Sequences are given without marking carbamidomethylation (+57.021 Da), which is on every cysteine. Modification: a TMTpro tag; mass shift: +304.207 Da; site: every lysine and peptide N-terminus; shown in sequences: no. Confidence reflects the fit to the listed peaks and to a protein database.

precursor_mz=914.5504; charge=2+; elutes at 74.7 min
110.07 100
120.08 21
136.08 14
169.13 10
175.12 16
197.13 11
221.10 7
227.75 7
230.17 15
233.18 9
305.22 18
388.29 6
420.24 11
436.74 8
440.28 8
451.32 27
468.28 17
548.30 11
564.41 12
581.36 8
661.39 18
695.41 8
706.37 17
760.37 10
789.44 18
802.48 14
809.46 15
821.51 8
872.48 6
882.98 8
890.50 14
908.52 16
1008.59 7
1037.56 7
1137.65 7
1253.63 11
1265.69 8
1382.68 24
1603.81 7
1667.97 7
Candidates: {"YLNNVVEQLK": "confident, 99%"}
Formula: C71[13C]14H140N16[15N]4O23
Share of listed intensity explained: 26%
Bonds covered: 8 of 9
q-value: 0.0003
Neutral mass: 1827.086 Da
Order not fixed by the main ion series: E7-Q8
Matched peaks:
451.32 y1
305.22 intact tag
468.28 b1
908.52 b5
809.46 b4
136.08 Imm-Y
564.41 y2
581.36 b2
440.28 a1
695.41 b3
821.51 y4

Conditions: The sample material stems from Homo sapiens. Experimental condition: material: cells. Digest: trypsin. Fragmentation | HCD.